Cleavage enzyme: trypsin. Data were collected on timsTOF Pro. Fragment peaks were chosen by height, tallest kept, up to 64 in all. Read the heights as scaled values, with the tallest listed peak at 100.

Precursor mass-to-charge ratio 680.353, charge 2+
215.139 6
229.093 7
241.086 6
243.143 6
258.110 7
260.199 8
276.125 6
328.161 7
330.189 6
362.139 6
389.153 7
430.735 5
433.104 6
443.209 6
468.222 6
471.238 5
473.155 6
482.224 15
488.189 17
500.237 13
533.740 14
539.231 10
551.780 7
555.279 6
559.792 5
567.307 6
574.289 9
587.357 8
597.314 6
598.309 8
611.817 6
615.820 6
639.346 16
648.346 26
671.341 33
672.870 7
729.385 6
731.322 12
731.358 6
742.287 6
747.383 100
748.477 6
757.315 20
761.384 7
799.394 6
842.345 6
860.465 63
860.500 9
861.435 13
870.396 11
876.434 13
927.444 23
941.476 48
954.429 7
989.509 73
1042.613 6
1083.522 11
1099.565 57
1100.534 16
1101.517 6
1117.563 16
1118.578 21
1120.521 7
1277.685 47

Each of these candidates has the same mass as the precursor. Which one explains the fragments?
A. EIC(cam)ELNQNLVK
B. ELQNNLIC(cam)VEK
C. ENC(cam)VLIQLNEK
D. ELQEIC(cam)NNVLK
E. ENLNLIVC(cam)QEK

Candidate D, ELQEIC(cam)NNVLK.

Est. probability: 99%
Explained peaks: 260.199 is y2; 587.357 is y5; 747.383 is y6; 860.465 is y7; 430.735 is y7 2+; 989.509 is y8; 1117.563 is y9; 615.820 is y10 2+; 500.237 is b4; 1099.565 is y9-H2O; 1100.534 is y9-NH3; 482.224 is b4-H2O; 215.139 is a2; 671.341 is precursor-H2O 2+; 229.093 is internal NN; 258.110 is internal QE; 328.161 is internal NNV; 488.189 is internal C(cam)NNV